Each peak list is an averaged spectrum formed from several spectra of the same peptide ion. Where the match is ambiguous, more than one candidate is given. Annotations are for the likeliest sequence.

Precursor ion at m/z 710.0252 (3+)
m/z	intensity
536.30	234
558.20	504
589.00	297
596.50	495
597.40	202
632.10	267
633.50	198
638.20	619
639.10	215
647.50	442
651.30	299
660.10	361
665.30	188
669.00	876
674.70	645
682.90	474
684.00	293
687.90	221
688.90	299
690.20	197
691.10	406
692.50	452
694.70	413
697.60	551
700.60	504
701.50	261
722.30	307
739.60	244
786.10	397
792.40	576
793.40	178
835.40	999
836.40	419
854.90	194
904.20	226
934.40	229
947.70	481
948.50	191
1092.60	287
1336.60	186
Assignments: 536.30 y4; 651.30 y5 +D; 722.30 y6 +A; 835.40 y7 +L; 934.40 y8 +V; 1092.60 y10 +GT; 1336.60 y12 +PF; 669.00 y12++; 786.10 y14++ +PH; 947.70 y17++ +SHV; 632.10 y17+++; 558.20 b5; 792.40 b7 +PH; 647.50 b12++; 739.60 b14++ +LA; 854.90 b16++ +DD; 589.00 b11-H2O++; 904.20 y16++ or b17++; 793.40 b7 isotope; 836.40 y7 isotope
Suggested sequence: AYSHVPHPFGTVLADDVFR
Probability correct: 0.99
Matched intensity: 52%
Bonds covered: 10 of 18
From protein: Putative endoplasmic reticulum metallopeptidase 1 (erm1, O94702)
Species: Schizosaccharomyces pombe
Stretches of unproven order: A1-Y2, S3-V5, P6-H7, P8-F9, G10-T11, V17-R19

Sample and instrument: Sample origin: Schizosaccharomyces pombe. The method of fragmentation was CID. Expect fragment mass errors of up to 0.5 m/z.